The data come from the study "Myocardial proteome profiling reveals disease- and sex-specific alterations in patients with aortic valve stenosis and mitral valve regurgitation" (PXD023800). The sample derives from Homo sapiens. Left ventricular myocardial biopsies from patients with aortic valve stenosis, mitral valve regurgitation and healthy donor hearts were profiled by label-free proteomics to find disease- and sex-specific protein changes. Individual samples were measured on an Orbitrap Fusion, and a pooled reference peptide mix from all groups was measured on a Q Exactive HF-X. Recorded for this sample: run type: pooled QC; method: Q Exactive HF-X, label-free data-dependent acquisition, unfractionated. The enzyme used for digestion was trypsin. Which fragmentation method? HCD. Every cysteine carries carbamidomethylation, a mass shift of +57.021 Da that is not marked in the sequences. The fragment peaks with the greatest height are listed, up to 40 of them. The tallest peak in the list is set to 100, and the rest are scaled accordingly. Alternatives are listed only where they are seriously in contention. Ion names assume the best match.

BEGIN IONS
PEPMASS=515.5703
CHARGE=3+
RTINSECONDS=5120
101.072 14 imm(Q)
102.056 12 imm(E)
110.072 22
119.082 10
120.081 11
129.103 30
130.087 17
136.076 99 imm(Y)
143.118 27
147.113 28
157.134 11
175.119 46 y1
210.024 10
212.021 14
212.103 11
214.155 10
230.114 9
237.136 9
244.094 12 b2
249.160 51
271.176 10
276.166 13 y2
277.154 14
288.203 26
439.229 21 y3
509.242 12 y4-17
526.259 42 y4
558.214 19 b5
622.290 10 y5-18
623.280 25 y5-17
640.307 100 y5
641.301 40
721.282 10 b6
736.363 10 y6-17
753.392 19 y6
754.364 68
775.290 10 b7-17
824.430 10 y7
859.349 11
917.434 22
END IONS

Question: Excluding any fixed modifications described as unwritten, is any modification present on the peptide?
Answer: Modifications to report: none.

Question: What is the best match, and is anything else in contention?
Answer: NEQDAYAINSYTR, 0.99

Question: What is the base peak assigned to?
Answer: m/z 640.307 is identified as y5, representing the last 5 residues (NSYTR), charge 1+.